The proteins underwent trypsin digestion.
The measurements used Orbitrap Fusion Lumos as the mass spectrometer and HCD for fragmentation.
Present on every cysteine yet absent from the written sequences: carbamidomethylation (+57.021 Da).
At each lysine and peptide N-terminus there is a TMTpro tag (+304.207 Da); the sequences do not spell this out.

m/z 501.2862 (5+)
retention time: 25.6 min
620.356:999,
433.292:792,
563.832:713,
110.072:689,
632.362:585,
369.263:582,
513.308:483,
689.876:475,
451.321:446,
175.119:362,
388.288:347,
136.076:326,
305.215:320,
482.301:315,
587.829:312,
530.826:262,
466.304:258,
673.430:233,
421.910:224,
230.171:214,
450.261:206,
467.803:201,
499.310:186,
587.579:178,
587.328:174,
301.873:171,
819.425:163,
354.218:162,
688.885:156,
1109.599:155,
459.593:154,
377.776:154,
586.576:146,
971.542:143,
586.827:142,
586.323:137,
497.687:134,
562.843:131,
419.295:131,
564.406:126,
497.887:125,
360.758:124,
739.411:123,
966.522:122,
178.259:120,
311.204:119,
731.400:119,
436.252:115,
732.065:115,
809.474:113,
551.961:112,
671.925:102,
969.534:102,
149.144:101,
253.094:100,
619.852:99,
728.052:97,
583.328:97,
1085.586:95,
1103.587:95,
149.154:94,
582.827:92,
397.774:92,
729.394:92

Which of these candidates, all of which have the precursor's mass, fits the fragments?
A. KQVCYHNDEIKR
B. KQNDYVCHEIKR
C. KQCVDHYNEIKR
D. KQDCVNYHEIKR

C.

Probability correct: 99%
Peaks accounted for: 620.36 is b5^2, 433.29 is b2^2, 563.83 is y6^2, 110.07 is immonium H, 632.36 is y7^2, 369.26 is b1^2, 513.31 is b3^2, 689.88 is y8^2, 175.12 is y1, 136.08 is immonium Y, 305.22 is intact tag, 482.30 is y5^2, 421.91 is y7^3, 819.43 is y10^2, 688.89 is b6^2, 459.59 is b6^3, 497.69 is parent-18^5, 562.84 is b4^2, 497.89 is parent-17^5, 360.76 is y3^2, 739.41 is y9^2, 551.96 is b8^3, 253.09 is int(DH)